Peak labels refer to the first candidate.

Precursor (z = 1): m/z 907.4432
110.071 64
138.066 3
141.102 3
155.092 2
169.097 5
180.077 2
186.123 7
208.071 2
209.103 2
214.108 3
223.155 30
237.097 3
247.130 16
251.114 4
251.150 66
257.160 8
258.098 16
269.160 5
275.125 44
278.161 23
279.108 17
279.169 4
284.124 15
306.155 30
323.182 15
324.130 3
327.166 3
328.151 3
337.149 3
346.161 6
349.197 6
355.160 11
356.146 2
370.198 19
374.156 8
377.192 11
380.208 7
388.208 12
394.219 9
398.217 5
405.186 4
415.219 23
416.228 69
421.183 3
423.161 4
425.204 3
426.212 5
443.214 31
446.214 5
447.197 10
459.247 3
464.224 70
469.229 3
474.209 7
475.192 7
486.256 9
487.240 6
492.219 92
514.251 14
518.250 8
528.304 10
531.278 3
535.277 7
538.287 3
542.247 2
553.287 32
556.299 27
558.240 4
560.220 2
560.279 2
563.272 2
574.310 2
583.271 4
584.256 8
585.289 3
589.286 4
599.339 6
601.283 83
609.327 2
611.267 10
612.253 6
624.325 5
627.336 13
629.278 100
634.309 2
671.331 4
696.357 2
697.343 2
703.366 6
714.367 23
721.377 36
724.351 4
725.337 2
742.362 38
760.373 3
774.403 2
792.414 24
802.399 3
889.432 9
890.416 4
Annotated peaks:
ion	m/z
b6	629.278
b5	492.219
a6	601.283
a5	464.224
y3	416.228
imm(H)	110.071
b7	742.362
y6	721.377
y4	553.287
int PAHH	443.214
int PAH	306.155
int PAHHL	556.299
y7	792.414
a7	714.367
b3	284.124
int HHL	388.208
b4	355.160
int APAH	377.192
b6-H2O	611.267
prec-H2O	889.432
y4-H2O	535.277
b5-H2O	474.209
int AHH	346.161
y5	624.325
y3-H2O	398.217
y2	279.169
prec-NH3	890.416
b7-H2O	724.351
int AHHL	459.247
a4	327.166
b4-H2O	337.149
Top hit: DAPAHHLF, probability 99%
PTMs: none
Formula: C42H58N12O11
Mass error: +1.2 ppm
Matched intensity: 61%
Cleavages seen: 7 of 7
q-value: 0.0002
Stretches of unproven order: none

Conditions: Organism of origin: Homo sapiens. Sample conditions: strain: C8166; material: T cell line cells; treatment: uninfected; extract: HLA class I-bound peptides (W6/32 immunoprecipitation). Take into account that no protease digestion was applied to these peptides. Instrument for these spectra: Orbitrap Fusion Lumos.